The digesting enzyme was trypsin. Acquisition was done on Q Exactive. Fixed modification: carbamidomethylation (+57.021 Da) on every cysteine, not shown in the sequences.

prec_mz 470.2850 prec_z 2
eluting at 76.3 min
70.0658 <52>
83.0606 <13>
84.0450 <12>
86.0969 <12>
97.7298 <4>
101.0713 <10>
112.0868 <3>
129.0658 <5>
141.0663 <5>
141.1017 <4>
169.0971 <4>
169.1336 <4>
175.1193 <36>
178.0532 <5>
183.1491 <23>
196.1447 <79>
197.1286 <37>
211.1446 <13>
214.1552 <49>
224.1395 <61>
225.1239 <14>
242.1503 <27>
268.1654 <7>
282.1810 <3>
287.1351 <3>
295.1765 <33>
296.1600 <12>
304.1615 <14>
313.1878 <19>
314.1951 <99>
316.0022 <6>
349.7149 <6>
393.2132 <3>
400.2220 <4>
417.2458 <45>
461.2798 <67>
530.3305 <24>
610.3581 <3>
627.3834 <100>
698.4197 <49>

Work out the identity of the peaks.
175.1193 (y1); 304.1615 (y2); 417.2458 (y3); 530.3305 (y4); 627.3834 (y5); 314.1951 (y5^2); 698.4197 (y6); 349.7149 (y6^2); 242.1503 (b2); 313.1878 (b3); 287.1351 (y2-NH3); 400.2220 (y3-NH3); 610.3581 (y5-NH3); 224.1395 (b2-H2O); 225.1239 (b2-NH3); 295.1765 (b3-H2O); 296.1600 (b3-NH3); 393.2132 (b4-NH3); 101.0713 (a1); 214.1552 (a2); 461.2798 (precursor-H2O^2); 141.1017 (AP-CO internal); 169.0971 (AP internal); 183.1491 (PL-CO internal); 211.1446 (PL internal); 282.1810 (LAP internal); 70.0658 (immonium P); 84.0450 (immonium E-H2O); 86.0969 (immonium L/I); 112.0868 (immonium R-NH3)

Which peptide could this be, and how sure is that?
  QLAPLLER (very strong, 99%)

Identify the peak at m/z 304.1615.
m/z 304.1615 = y2; the last 2 residues (ER), charge 1+.

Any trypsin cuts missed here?
No site was missed.